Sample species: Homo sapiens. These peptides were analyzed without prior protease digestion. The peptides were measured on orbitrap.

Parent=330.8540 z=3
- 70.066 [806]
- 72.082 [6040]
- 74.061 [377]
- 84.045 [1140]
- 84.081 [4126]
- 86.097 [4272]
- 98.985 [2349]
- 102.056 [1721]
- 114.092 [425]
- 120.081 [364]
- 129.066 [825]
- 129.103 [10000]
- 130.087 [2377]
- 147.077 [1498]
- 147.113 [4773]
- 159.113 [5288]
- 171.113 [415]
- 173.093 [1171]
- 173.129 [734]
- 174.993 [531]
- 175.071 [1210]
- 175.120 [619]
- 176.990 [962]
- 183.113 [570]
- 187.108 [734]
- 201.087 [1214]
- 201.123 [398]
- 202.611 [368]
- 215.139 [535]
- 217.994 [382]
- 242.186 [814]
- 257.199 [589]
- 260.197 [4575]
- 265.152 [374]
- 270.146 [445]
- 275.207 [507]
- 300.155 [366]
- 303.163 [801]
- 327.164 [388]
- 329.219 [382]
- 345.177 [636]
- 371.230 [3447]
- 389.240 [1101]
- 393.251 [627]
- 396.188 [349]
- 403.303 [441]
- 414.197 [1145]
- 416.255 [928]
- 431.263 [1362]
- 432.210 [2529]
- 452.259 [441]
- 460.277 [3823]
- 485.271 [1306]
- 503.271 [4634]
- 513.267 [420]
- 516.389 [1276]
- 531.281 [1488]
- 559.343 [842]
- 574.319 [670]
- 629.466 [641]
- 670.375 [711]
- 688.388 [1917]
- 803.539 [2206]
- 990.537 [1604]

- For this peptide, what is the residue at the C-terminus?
  K = lysine.

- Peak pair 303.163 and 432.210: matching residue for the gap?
  The difference is 129.047, which corresponds to glutamate (E), residue mass 129.043.

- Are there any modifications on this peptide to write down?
  No.

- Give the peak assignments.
  147.113 → y1
74.061 → y1++
260.197 → y2
389.240 → y3
460.277 → y4
559.343 → y5
688.388 → y6
452.259 → y8++
175.071 → b2
303.163 → b3
432.210 → b4
531.281 → b5
129.103 → y1-H2O
130.087 → y1-NH3
242.186 → y2-H2O
371.230 → y3-H2O
670.375 → y6-H2O
414.197 → b4-H2O
513.267 → b5-H2O
147.077 → a2
171.113 → int(VA)
173.093 → int(AE-CO)
201.087 → int(AE)
300.155 → int(EVA)
327.164 → int(SKE-H2O)
345.177 → int(SKE)
72.082 → immonium V
84.045 → immonium E-H2O
84.081 → immonium K-NH3
86.097 → immonium L/I
102.056 → immonium E

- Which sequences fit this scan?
  SSKEVAELK
Assignment confidence: 99%

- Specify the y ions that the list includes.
  y1, y2, y3, y4, y5, y6 and y8.

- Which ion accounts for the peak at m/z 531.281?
  The peak at m/z 531.281 is assigned to b5, which represents the first 5 residues (SSKEV), charge 1+.

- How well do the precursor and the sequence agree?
  That is an error of +0.9 ppm, since the calculated m/z is 330.8537.

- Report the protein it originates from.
  Mitotic spindle assembly checkpoint protein MAD1 (MAD1L1, Q9Y6D9), residues 597 to 605.